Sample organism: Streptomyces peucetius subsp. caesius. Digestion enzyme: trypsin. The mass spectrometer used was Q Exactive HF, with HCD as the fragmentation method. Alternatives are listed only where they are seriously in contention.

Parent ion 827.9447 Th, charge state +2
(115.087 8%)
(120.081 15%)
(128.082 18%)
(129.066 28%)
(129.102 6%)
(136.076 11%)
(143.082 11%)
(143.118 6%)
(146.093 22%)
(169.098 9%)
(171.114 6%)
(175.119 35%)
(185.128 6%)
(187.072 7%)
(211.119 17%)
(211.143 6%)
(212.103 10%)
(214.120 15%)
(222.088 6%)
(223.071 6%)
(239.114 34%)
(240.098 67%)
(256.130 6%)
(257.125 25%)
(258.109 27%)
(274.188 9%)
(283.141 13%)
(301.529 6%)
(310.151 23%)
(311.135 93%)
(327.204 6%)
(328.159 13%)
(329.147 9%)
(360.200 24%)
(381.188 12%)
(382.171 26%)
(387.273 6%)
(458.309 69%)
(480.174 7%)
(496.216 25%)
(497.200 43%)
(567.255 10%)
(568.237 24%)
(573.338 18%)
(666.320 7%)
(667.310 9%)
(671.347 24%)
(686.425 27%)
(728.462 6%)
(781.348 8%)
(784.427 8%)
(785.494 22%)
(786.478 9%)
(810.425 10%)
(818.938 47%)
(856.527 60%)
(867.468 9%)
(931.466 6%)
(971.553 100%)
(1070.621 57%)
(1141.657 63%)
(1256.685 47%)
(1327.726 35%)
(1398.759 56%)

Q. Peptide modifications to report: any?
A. No modification to report.

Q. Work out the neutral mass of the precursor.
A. 1653.875 Da = 2 × (m/z − 1.00728).

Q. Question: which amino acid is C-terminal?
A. Arginine, R.

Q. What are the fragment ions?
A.
175.12,y1 +R
274.19,y2 +V
387.27,y3 +I
458.31,y4 +A
573.34,y5 +D
686.43,y6 +L
785.49,y7 +V
856.53,y8 +A
971.55,y9 +D
1070.62,y10 +V
1141.66,y11 +A
1256.69,y12 +D
1327.73,y13 +A
1398.76,y14 +A
257.13,b2 +QQ
328.16,b3 +A
239.11,b2-H2O
240.10,b2-NH3
310.15,b3-H2O
311.14,b3-NH3
381.19,b4-H2O
382.17,b4-NH3
496.22,b5-H2O
497.20,b5-NH3
567.26,b6-H2O
568.24,b6-NH3
666.32,b7-H2O
667.31,b7-NH3
781.35,b8-H2O
818.94,precursor-H2O²⁺
115.09,int AA-CO
143.08,int AA
143.12,int AV-CO
171.11,int AV
185.13,int AI
187.07,int AD
258.11,int AAD
329.15,int AADA

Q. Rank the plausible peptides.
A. QQAADAVDAVLDAIVR
Certainty: 99%

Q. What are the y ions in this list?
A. y1, y2, y3, y4, y5, y6, y7, y8, y9, y10, y11, y12, y13 and y14.

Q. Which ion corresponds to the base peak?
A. You are looking at y9 at m/z 971.553, which corresponds to the last 9 residues (DAVLDAIVR), charge 1+.